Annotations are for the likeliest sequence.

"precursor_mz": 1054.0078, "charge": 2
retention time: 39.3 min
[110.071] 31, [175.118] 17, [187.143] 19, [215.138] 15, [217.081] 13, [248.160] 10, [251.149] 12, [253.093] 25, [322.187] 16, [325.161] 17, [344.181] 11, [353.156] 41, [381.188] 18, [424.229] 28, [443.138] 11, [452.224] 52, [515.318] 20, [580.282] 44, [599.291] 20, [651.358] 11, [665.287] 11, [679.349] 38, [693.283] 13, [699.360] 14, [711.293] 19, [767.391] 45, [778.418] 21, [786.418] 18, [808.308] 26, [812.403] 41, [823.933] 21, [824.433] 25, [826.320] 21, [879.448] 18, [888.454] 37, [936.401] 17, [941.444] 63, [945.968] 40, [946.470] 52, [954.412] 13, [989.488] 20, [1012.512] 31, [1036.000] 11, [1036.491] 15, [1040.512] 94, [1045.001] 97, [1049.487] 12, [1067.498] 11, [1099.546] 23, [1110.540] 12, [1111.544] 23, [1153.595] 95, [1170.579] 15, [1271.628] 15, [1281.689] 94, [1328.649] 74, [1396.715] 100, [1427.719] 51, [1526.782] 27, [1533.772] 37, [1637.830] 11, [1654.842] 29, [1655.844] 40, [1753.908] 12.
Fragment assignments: 110.071 = imm(H), 175.118 = y(1), 217.081 = b(2), 251.149 = LH internal, 253.093 = HD internal, 322.187 = y(2), 381.188 = HDK internal, 443.138 = b(4)-18, 599.291 = y(4), 693.283 = b(6)-18, 711.293 = b(6), 767.391 = y(12)^2, 808.308 = b(7)-18, 812.403 = y(6), 823.933 = y(13)^2, 824.433 = y(13)^2 M+1, 826.320 = b(7), 879.448 = y(14)-18^2, 888.454 = y(14)^2, 936.401 = b(8)-18, 941.444 = y(7), 945.968 = y(15)^2, 946.470 = y(15)^2 M+1, 954.412 = b(8), 989.488 = y(16)^2, 1040.512 = y(8), 1045.001 = p-18^2, 1049.487 = b(9)-18, 1067.498 = b(9), 1153.595 = y(9), 1281.689 = y(10), 1396.715 = y(11), 1533.772 = y(12)
Likeliest peptide: ESN[Deamidated]ELHDKLVENVNYFR
Probability correct: 99%
Modified residues: deamidation on N3; Elemental formula: C92H139N25O32; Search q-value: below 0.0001; Source protein: 2-amino-3-ketobutyrate coenzyme A ligase (kbl, A0A2G9II59); Protein positions: 291-307; Order taken from the database: N12-V13, N14-Y15

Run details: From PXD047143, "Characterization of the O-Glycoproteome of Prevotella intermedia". Biological source: Prevotella intermedia ATCC 25611 = DSM 20706. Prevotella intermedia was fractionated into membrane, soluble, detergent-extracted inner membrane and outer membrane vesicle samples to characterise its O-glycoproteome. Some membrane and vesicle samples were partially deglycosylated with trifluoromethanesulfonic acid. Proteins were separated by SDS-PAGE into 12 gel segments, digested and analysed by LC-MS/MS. For digestion, trypsin was used. MS/MS acquired on Orbitrap Fusion Lumos.